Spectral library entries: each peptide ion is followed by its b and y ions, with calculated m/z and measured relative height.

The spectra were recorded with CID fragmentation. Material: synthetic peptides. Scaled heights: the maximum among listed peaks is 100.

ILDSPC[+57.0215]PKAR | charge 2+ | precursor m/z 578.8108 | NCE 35
(728.387,100)(y6) (408.213,87)(y7 2+) (930.446,87)(y8) (465.727,80)(y8 2+)
(522.269,60)(y9 2+) (471.304,33)(y4) (815.419,33)(y7) (364.697,27)(y6 2+)
(227.175,13)(b2) (316.171,13)(y5 2+) (342.202,13)(b3) (429.234,13)(b4)
(631.334,13)(y5) (982.503,7)(b9)

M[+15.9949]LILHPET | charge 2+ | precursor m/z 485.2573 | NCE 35
(596.304,100)(y5) (374.211,91)(b3) (709.388,81)(y6) (346.161,60)(y3)
(425.728,39)(b7 2+) (261.127,38)(b2) (624.354,34)(b5) (850.449,9)(b7)
(411.740,6)(y7 2+) (822.472,6)(y7) (355.198,2)(y6 2+) (721.407,2)(b6)

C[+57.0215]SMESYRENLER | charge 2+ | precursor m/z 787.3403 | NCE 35
(533.767,100)(y8 2+) (1399.562,62)(b11) (531.289,47)(y4) (1043.392,31)(b8)
(660.331,28)(y5) (914.349,16)(b7) (1270.519,12)(b10) (379.110,9)(b3)
(417.246,9)(y3) (490.251,9)(y7 2+) (598.289,9)(y9 2+) (663.809,9)(y10 2+)
(707.325,9)(y11 2+) (758.248,9)(b6) (1157.435,9)(b9) (304.162,6)(y2)
(579.221,6)(b9 2+) (979.496,6)(y7) (508.153,3)(b4) (595.185,3)(b5)
(635.763,3)(b10 2+) (700.284,3)(b11 2+) (1066.528,3)(y8)

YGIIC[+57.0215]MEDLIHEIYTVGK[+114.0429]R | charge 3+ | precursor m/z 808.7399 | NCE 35
(1046.022,100)(y16 2+) (989.480,97)(y15 2+) (837.458,62)(y6) (674.394,54)(y5)
(738.331,46)(b6) (909.464,45)(y14 2+) (737.839,43)(b12 2+) (474.278,37)(y3)
(608.825,36)(y9 2+) (334.176,26)(b3) (843.944,26)(y13 2+) (1131.074,26)(y18 2+)
(779.423,23)(y12 2+) (794.381,21)(b13 2+) (573.347,20)(y4) (1102.564,20)(y17 2+)
(721.909,19)(y11 2+) (950.542,16)(y7) (419.233,15)(y6 2+) (665.367,13)(y10 2+)
(1079.584,13)(y8) (447.260,12)(b4) (982.401,12)(b8) (673.318,11)(b11 2+)
(1216.643,8)(y9) (607.291,7)(b5) (926.436,7)(b15 2+) (417.257,6)(y2)
(875.913,6)(b14 2+) (1208.569,6)(b10) (1345.628,6)(b11) (540.296,5)(y8 2+)
(867.374,5)(b7) (1095.485,5)(b9) (475.775,4)(y7 2+) (975.971,4)(b16 2+)
(1004.481,4)(b17 2+) (1125.550,3)(b18 2+) (1329.727,2)(y10) (1442.811,2)(y11)
(1474.671,2)(b12) (337.701,1)(y5 2+) (1587.755,1)(b13)

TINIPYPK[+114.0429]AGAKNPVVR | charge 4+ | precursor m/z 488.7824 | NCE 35
(504.288,100)(y13 3+) (579.997,61)(y15 3+) (417.582,57)(y11 3+) (625.870,51)(y11 2+)
(755.928,36)(y13 2+) (187.132,18)(y3 2+) (541.982,13)(y14 3+) (456.275,12)(y9 2+)
(215.139,10)(b2) (442.266,9)(b4) (539.319,9)(b5) (420.756,6)(y8 2+)
(470.309,6)(y4) (617.691,6)(y16 3+) (702.382,6)(b6) (329.182,5)(b3)
(471.937,5)(y12 3+) (521.290,3)(b8 2+) (577.344,3)(y10 2+) (584.352,3)(y5)
(585.319,3)(b10 2+) (235.658,2)(y4 2+) (274.187,2)(y2) (292.679,2)(y5 2+)
(456.926,2)(b12 3+) (560.314,2)(b15 3+) (684.885,2)(b12 2+) (385.232,1)(y10 3+)
(556.809,1)(b9 2+) (707.402,1)(y12 2+)

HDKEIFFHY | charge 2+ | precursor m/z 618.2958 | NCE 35
(527.759,100)(b8 2+) (983.499,19)(y7) (253.093,17)(b2) (917.452,17)(b7)
(319.140,12)(y2) (770.383,8)(b6) (855.404,8)(y6) (1098.526,8)(y8)
(466.208,6)(y3) (549.766,6)(y8 2+) (726.361,6)(y5) (492.253,4)(y7 2+)
(182.081,2)(y1) (459.229,2)(b7 2+) (510.231,2)(b4) (1054.510,2)(b8)

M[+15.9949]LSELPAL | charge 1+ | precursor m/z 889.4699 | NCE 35
(590.285,100)(b5) (758.375,30)(b7) (477.201,18)(b4) (413.276,8)(y4)
(300.192,7)(y3) (629.350,6)(y6) (687.338,5)(b6) (542.318,4)(y5)
(261.127,3)(b2) (348.159,3)(b3)

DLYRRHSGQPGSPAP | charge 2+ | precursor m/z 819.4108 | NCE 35
(761.879,100)(b14 2+) (525.267,8)(y6) (704.384,8)(b5) (677.834,5)(b12 2+)
(934.438,5)(y10) (797.379,4)(y9) (634.318,3)(b11 2+) (705.355,3)(y13 2+)
(1090.539,3)(y11) (392.182,2)(b3) (548.283,2)(b4) (557.281,2)(b9 2+)
(710.347,2)(y8) (726.361,2)(b13 2+) (1113.555,2)(b9) (284.160,1)(y3)
(623.824,1)(y12 2+)

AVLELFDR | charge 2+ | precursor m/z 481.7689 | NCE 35
(792.425,100)(y6) (396.716,88)(y6 2+) (437.214,58)(y3) (679.341,48)(y5)
(550.298,46)(y4) (526.324,29)(b5) (413.239,24)(b4) (171.113,23)(b2)
(284.197,17)(b3) (290.146,11)(y2) (673.392,8)(b6) (446.250,5)(y7 2+)
(788.419,4)(b7) (175.119,3)(y1)

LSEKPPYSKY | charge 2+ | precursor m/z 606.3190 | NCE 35
(754.377,100)(y6) (515.782,46)(b9 2+) (902.462,30)(b8) (555.314,19)(b5)
(815.430,18)(b7) (549.777,17)(y9 2+) (882.472,14)(y7) (458.261,12)(b4)
(1011.515,11)(y8) (330.166,9)(b3) (1030.557,8)(b9) (397.208,7)(y3)
(201.123,6)(b2) (310.176,6)(y2) (506.261,6)(y8 2+) (657.324,5)(y5)
(182.081,4)(y1) (441.740,4)(y7 2+) (408.219,3)(b7 2+) (1098.547,3)(y9)
(377.692,2)(y6 2+) (451.735,2)(b8 2+) (560.271,2)(y4) (278.160,1)(b5 2+)
(326.687,1)(b6 2+)

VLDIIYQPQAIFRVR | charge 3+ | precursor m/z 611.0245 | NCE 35
(809.957,100)(y13 2+) (639.359,47)(y10 2+) (695.901,41)(y11 2+) (752.443,15)(y12 2+)
(554.355,9)(b5) (328.187,8)(b3) (441.271,8)(b4) (557.828,6)(y9 2+)
(213.160,5)(b2) (493.798,5)(y8 2+) (717.418,2)(b6) (866.499,2)(y14 2+)
(845.477,1)(b7)

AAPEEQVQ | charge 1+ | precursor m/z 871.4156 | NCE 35
(725.346,100)(b7) (729.341,98)(y6) (626.278,16)(b6) (374.203,2)(y3)
(498.219,2)(b5) (503.246,2)(y4) (369.177,1)(b4)

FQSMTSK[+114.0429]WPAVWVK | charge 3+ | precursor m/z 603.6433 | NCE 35
(699.419,100)(y6) (767.398,47)(y12 2+) (350.213,38)(y6 2+) (555.755,22)(b8 2+)
(595.254,22)(b5) (276.134,11)(b2) (443.253,11)(y7 2+) (885.498,11)(y7)
(1110.504,9)(b8) (246.181,6)(y2) (432.261,6)(y3) (531.329,6)(y4)
(924.424,6)(b7) (564.322,5)(y8 2+) (658.362,5)(y10 2+) (831.909,5)(b13 2+)
(723.882,4)(y11 2+) (363.166,3)(b3) (462.716,2)(b7 2+) (494.207,2)(b4)
(682.286,2)(b6) (689.335,2)(b11 2+) (639.800,1)(b10 2+)

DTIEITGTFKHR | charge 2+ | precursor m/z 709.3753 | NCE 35
(846.458,100)(y7) (745.410,71)(y6) (312.178,49)(y2) (651.862,49)(y11 2+)
(959.542,42)(y8) (459.209,36)(b4) (601.338,33)(y10 2+) (688.389,32)(y5)
(1088.585,27)(y9) (544.796,20)(y9 2+) (587.341,19)(y4) (480.275,13)(y8 2+)
(553.790,12)(b10 2+) (440.273,11)(y3) (673.340,10)(b6) (572.293,9)(b5)
(423.733,7)(y7 2+) (330.166,6)(b3) (217.082,3)(b2) (831.409,3)(b8)
(978.478,3)(b9) (1201.669,2)(y10) (1243.632,2)(b11) (373.209,1)(y6 2+)